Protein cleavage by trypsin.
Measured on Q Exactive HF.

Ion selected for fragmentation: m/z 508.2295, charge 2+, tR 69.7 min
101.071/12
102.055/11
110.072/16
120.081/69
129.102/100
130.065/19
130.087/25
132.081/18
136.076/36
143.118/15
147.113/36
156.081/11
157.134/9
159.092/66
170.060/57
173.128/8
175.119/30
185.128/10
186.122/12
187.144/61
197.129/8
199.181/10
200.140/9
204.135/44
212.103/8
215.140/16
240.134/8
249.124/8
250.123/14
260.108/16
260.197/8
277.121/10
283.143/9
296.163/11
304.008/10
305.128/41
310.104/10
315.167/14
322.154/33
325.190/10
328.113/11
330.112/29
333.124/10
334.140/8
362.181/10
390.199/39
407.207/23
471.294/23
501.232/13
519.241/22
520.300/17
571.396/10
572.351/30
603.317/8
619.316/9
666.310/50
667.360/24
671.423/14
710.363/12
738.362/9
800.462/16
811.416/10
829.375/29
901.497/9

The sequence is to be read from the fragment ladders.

The precursor m/z of 508.2295 at charge 2+ translates to a neutral mass of 1014.444 Da.

Series: y; read from: C-terminus; start: water plus a proton (19.018):
y1 147.113: +128.095 = K
y2 204.135: +57.022 = G
y 390.199: +186.064 = tentatively W, or A + D, or E + G, order unknown
y 519.241: +129.042 = E
y 666.310: +147.069 = F
y 829.375: +163.065 = Y
From the last y ion to the intact peptide (MH+): 186.08 = W

That gives WYFE[186.064 Da]GK; these steps do not settle the rest.

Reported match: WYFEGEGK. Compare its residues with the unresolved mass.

GE accounts for the 186.064 gap (calc. 186.064).
Peptide mass: 1014.445 Da (calculated).

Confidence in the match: 99%
Assignments:
102.055,immonium E
120.081,immonium F
129.102,y1-H2O
130.087,y1-NH3
136.076,immonium Y
147.113,y1
159.092,immonium W
186.122,y2-H2O
204.135,y2
315.167,y3-H2O
322.154,a2
334.140,internal-FEG
390.199,y4
501.232,y5-H2O
519.241,y5
666.310,y6
829.375,y7